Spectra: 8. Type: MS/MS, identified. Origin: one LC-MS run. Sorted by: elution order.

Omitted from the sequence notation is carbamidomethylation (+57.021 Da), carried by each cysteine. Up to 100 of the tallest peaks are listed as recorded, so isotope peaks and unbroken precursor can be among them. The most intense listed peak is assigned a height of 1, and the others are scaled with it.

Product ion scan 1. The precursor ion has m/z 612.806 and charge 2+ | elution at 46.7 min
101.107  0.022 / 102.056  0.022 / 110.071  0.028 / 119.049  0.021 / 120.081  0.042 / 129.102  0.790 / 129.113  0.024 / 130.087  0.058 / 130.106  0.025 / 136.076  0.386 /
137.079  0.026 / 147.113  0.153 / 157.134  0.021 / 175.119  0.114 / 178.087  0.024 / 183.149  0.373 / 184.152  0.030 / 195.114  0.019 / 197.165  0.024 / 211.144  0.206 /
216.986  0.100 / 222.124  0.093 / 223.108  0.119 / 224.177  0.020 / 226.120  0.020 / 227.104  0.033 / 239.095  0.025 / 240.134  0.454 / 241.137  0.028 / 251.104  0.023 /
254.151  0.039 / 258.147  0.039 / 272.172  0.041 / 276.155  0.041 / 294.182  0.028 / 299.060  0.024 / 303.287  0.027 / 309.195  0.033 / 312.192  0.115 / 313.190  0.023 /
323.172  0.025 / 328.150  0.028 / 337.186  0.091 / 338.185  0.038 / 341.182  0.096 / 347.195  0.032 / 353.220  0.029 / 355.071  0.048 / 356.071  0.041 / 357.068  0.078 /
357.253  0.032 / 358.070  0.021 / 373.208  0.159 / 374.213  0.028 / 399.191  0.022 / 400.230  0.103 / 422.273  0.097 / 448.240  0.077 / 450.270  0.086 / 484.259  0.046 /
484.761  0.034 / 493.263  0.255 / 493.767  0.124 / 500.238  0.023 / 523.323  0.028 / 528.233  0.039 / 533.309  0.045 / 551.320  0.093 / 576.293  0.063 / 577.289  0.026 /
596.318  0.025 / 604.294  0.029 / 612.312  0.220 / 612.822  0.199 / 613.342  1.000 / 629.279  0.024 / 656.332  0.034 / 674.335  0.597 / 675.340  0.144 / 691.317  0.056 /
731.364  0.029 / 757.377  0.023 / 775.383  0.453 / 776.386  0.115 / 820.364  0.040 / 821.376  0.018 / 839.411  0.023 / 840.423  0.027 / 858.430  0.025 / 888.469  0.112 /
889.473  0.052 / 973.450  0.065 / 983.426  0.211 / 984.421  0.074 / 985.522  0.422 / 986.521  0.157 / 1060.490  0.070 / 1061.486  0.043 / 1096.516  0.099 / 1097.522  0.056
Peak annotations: 175.12 is y1, 576.29 is y5, 691.32 is y6, 820.36 is y7, 983.43 is y8, 1096.52 is y9, 224.18 is b2-H2O, 101.11 is a1, 604.29 is precursor-NH3^2, 102.06 is E immonium, 129.11 is R immonium, 136.08 is Y immonium, 137.08 is Y immonium isotope, 984.42 is y8 isotope, 1097.52 is y9 isotope
Assignment: KLYEDAQMAR (very likely)
Formula: C52H85N15O17S

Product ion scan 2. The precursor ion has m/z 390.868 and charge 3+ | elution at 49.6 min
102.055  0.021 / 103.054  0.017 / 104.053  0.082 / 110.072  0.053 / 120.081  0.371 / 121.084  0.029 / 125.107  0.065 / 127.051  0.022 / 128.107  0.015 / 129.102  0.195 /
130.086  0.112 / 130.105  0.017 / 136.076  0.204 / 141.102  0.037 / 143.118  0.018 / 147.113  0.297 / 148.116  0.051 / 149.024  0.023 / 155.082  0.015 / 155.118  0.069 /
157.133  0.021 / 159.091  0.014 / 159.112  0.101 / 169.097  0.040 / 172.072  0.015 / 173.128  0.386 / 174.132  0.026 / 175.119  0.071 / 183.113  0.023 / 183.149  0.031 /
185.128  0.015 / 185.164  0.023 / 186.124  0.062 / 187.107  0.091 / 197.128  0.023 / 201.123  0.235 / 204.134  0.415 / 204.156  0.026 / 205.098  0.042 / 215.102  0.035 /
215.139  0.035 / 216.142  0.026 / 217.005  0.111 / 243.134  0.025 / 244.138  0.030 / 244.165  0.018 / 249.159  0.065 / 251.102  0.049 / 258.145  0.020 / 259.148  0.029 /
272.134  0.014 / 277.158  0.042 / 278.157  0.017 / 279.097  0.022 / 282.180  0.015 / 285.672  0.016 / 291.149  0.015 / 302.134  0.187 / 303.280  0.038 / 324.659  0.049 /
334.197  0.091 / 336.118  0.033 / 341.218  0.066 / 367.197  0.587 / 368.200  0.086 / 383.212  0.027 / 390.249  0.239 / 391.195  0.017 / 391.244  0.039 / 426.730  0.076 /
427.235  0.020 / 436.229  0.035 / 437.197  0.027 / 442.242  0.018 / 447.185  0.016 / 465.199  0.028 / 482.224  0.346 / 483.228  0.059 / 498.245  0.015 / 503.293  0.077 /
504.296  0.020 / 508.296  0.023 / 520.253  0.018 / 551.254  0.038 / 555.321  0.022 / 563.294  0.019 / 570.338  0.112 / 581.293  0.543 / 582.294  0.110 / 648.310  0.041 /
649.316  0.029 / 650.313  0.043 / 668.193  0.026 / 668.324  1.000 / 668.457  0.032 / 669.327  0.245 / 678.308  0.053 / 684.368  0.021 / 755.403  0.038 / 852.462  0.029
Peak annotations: 147.11 is y1, 442.24 is y4, 555.32 is y5, 684.37 is y6, 755.40 is y7, 852.46 is y8, 426.73 is y8^2, 205.10 is b2, 129.10 is y1-H2O, 130.09 is y1-NH3, 291.15 is a3, 102.06 is E immonium, 110.07 is H immonium, 120.08 is F immonium, 121.08 is F immonium isotope, 130.11 is y1-H2O isotope, 148.12 is y1 isotope, 427.24 is y8^2 isotope
Assignment: FGNPAELHGTK (very likely)
Formula: C52H79N15O16

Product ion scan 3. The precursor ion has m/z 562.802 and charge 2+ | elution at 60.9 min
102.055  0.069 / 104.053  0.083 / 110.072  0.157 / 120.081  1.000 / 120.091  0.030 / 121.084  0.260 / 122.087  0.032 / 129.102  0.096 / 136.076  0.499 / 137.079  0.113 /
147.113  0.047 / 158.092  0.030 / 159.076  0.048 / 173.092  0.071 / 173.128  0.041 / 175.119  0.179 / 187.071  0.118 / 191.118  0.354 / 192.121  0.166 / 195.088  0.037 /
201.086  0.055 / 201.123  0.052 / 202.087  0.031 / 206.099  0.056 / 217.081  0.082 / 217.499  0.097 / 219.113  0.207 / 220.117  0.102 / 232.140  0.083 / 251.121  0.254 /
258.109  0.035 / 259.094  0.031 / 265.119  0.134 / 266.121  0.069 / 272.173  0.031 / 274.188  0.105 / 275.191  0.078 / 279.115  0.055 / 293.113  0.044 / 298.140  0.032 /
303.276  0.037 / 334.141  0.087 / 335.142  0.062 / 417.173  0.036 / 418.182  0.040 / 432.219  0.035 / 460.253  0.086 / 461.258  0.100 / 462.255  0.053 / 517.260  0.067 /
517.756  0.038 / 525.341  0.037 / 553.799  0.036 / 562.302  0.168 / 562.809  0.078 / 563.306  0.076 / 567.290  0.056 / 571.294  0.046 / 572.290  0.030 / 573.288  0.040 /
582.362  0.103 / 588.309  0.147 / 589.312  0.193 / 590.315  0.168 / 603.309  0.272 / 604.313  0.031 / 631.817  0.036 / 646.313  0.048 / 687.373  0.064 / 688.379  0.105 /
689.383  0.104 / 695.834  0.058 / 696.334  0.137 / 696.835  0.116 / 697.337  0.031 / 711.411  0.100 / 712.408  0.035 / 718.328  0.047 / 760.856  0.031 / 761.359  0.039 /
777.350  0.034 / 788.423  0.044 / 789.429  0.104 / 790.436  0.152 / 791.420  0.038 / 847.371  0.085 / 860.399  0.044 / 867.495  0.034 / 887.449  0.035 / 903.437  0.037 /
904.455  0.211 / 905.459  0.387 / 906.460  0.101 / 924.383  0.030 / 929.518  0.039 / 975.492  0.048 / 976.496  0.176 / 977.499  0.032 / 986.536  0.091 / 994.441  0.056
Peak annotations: 147.11 is y1, 525.34 is y5, 582.36 is y6, 711.41 is y7, 867.50 is y9, 187.07 is b2, 258.11 is b3, 129.10 is y1-H2O, 201.12 is y2-NH3, 461.26 is y10-NH3^2, 159.08 is a2, 553.80 is precursor-H2O^2, 102.06 is E immonium, 712.41 is y7 isotope
Assignment: GEAGVEGPPLAK (very likely)
Formula: C49H81N13O17
Apparently also in the isolation window: FADTVQGEVR, charge 2, m/z 561.28; its peaks: 175.12 is y1, 219.11 is b2, 274.19 is y2, 334.14 is b3, 460.25 is y4, 588.31 is y5, 788.42 is y7

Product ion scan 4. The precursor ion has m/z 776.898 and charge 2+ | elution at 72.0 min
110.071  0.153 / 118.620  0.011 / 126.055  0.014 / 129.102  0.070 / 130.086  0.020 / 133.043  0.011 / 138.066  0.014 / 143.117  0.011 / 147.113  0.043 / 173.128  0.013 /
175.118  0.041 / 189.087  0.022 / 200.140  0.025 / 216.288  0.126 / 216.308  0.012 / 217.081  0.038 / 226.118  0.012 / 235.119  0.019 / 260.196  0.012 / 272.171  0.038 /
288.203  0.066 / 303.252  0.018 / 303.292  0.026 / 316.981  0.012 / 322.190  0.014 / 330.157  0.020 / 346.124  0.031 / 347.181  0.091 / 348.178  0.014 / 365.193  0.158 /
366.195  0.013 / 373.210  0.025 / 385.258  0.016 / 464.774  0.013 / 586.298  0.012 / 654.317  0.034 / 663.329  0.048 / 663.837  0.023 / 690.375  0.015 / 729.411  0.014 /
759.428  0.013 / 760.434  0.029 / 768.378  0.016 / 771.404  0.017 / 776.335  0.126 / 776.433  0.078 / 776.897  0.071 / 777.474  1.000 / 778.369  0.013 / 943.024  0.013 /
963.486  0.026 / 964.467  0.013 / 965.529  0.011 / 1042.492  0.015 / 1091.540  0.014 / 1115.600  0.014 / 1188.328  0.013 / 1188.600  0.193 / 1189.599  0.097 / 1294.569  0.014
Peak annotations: 147.11 is y1, 260.20 is y2, 690.38 is y6, 963.49 is y8, 1091.54 is y9, 1188.60 is y10, 663.33 is y11^2, 365.19 is b3, 964.47 is b8, 129.10 is y1-H2O, 130.09 is y1-NH3, 586.30 is y10-NH3^2, 654.32 is y11-H2O^2, 347.18 is b3-H2O, 200.14 is a2, 768.38 is precursor-NH3^2, 776.90 is precursor^2, 226.12 is int. PQ, 235.12 is int. HP, 110.07 is H immonium, 366.20 is b3 isotope, 1189.60 is y10 isotope
Assignment: NLHPQSWTQSNIK (near certain)
Formula: C68H105N21O21

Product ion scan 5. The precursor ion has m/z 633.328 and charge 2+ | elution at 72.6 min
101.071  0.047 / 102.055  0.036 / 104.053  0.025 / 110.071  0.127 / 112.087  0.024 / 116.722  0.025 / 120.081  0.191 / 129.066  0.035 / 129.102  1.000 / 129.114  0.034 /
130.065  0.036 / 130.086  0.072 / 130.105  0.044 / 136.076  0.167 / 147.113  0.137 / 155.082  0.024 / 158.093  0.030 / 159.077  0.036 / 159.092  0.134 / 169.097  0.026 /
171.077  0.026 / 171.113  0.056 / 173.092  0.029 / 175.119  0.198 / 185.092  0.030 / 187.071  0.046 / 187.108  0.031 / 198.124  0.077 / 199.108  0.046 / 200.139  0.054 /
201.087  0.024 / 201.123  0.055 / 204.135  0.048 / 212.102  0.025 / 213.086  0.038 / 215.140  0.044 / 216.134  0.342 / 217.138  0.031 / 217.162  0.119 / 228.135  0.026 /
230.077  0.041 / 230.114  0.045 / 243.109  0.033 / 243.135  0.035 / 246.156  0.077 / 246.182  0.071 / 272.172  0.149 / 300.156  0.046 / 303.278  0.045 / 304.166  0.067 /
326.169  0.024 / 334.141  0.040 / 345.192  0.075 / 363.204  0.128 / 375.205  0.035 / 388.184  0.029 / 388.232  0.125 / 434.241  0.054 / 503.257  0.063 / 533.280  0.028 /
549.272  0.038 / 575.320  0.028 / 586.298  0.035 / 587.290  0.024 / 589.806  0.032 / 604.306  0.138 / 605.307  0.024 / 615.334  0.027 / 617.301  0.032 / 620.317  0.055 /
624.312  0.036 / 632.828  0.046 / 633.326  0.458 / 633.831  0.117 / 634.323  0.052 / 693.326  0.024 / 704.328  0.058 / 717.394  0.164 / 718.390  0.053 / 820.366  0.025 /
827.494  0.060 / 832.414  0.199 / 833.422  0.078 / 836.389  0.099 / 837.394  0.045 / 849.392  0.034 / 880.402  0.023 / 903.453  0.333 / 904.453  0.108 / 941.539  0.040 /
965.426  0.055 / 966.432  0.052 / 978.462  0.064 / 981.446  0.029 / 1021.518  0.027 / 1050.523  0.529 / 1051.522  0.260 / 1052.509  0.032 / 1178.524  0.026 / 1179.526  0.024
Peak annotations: 175.12 is y1, 246.16 is y2, 388.23 is y4, 503.26 is y5, 604.31 is y6, 717.39 is y7, 832.41 is y8, 903.45 is y9, 1050.52 is y10, 589.81 is y11^2, 216.13 is b2, 363.20 is b3, 434.24 is b4, 549.27 is b5, 158.09 is y1-NH3, 586.30 is y6-H2O, 198.12 is b2-H2O, 199.11 is b2-NH3, 345.19 is b3-H2O, 633.33 is precursor^2, 159.08 is int. AD-CO, 187.07 is int. AD, 215.14 is int. LT, 300.16 is int. ADL, 334.14 is int. FAD, 112.09 is R-NH3 immonium, 120.08 is F immonium, 129.11 is R immonium, 217.14 is b2 isotope, 605.31 is y6 isotope, 633.83 is precursor^2 isotope, 833.42 is y8 isotope, 904.45 is y9 isotope, 1051.52 is y10 isotope
Assignment: SKFADLTDAAAR (near certain)
Formula: C54H88N16O19

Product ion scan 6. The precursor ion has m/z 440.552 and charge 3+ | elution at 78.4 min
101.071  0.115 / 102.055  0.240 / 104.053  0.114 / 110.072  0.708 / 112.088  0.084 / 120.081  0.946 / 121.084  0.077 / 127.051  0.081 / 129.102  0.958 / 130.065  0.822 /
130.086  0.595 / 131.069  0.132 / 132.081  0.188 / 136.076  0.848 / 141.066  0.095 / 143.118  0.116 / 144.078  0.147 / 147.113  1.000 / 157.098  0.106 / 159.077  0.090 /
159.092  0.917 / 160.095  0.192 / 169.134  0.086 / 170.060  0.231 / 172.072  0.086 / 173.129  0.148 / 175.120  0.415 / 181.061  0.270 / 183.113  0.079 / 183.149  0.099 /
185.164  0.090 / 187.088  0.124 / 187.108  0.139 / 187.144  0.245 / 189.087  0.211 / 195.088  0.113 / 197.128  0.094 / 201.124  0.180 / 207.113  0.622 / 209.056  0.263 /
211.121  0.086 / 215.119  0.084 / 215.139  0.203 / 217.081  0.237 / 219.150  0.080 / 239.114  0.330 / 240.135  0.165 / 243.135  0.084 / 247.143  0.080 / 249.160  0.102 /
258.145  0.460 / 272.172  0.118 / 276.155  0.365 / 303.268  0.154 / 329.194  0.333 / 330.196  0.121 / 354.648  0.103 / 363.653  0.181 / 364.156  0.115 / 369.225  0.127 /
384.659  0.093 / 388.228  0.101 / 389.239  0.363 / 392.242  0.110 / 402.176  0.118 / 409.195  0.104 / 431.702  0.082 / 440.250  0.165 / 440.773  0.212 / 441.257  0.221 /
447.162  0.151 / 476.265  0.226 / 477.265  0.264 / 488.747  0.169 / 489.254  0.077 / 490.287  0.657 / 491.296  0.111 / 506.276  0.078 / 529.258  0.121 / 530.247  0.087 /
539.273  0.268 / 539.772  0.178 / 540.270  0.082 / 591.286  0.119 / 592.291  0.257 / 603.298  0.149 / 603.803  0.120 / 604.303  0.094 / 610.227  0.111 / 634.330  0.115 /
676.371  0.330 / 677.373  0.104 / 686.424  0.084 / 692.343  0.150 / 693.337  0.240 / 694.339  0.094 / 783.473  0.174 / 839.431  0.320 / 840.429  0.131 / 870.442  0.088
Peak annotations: 147.11 is y1, 276.16 is y2, 389.24 is y3, 490.29 is y4, 676.37 is y5, 839.43 is y6, 488.75 is y7^2, 539.27 is y8^2, 603.30 is y10^2, 172.07 is b2, 129.10 is y1-H2O, 130.09 is y1-NH3, 258.15 is y2-H2O, 144.08 is a2, 402.18 is int. THY, 102.06 is E immonium, 110.07 is H immonium, 136.08 is Y immonium, 159.09 is W immonium, 160.10 is W immonium isotope, 539.77 is y8^2 isotope, 540.27 is y8^2 2nd isotope, 603.80 is y10^2 isotope, 604.30 is y10^2 2nd isotope, 677.37 is y5 isotope, 840.43 is y6 isotope
Assignment: NGATHYWTLEK (near certain)
Formula: C60H86N16O18

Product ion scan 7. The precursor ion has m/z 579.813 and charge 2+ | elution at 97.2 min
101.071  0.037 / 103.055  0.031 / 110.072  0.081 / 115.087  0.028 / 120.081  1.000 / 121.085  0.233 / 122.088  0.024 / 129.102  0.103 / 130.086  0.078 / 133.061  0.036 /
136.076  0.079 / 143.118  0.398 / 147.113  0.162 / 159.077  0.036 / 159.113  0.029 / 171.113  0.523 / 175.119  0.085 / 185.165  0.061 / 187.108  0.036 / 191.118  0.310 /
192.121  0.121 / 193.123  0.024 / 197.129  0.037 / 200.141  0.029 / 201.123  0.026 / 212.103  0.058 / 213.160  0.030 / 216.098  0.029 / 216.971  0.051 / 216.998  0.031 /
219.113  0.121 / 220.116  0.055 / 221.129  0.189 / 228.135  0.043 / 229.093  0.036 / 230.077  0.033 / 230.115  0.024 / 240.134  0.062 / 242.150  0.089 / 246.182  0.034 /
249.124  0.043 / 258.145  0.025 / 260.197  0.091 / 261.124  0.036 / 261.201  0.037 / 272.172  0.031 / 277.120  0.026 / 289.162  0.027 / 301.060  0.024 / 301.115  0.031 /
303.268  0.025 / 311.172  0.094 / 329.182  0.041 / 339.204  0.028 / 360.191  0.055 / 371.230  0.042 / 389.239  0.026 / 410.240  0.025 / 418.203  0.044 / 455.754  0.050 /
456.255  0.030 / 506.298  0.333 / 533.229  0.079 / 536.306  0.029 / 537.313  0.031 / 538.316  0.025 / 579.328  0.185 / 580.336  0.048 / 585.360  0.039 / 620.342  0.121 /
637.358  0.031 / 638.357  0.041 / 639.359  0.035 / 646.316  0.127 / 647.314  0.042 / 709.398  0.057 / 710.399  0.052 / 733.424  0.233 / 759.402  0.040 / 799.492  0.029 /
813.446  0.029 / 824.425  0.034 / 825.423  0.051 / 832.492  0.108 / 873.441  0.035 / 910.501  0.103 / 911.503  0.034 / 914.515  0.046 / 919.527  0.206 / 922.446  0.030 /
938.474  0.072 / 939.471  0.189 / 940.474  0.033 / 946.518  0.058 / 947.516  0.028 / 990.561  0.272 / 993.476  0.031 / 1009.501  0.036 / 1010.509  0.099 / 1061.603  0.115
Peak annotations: 147.11 is y1, 260.20 is y2, 389.24 is y3, 585.36 is y5, 813.45 is y7, 910.50 is y8, 455.75 is y8^2, 249.12 is b2, 129.10 is y1-H2O, 130.09 is y1-NH3, 371.23 is y3-H2O, 221.13 is a2, 311.17 is int. NPV, 120.08 is F immonium, 121.09 is F immonium isotope, 122.09 is F immonium 2nd isotope, 261.20 is y2 isotope, 456.26 is y8^2 isotope, 911.50 is y8 isotope
Assignment: TFPNNPVELK (near certain)
Formula: C53H83N13O16

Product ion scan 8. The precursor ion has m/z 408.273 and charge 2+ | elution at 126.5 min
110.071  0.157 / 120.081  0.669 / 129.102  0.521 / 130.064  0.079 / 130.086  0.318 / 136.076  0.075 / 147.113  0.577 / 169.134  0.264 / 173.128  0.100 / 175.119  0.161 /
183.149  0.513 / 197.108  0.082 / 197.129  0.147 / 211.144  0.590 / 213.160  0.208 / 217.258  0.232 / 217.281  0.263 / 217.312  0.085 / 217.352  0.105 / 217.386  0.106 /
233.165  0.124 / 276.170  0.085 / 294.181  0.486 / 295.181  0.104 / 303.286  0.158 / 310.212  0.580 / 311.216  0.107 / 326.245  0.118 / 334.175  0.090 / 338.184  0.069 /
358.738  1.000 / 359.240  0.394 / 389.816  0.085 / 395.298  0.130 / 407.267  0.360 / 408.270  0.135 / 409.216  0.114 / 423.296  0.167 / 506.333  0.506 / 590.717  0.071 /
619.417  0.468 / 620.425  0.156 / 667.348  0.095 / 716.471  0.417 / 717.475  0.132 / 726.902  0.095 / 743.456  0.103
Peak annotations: 147.11 is y1, 294.18 is y2, 506.33 is y4, 619.42 is y5, 716.47 is y6, 358.74 is y6^2, 197.13 is b2, 310.21 is b3, 129.10 is y1-H2O, 130.09 is y1-NH3, 276.17 is y2-H2O, 169.13 is a2, 408.27 is precursor^2, 183.15 is int. PL-CO, 211.14 is int. PL, 213.16 is int. LV, 326.25 is int. LVI, 423.30 is int. PLVI, 120.08 is F immonium, 311.22 is b3 isotope, 359.24 is y6^2 isotope, 620.43 is y5 isotope, 717.48 is y6 isotope
Assignment: VPLVIFK (near certain)
Formula: C42H70N8O8

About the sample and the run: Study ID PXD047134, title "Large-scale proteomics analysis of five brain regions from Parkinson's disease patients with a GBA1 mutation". Source organism: Homo sapiens. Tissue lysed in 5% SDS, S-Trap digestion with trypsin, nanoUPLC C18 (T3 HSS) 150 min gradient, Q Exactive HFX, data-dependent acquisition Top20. Sample details: material: brain tissue; clinical group: control. Proteolytic enzyme: trypsin. Acquired with HCD fragmentation.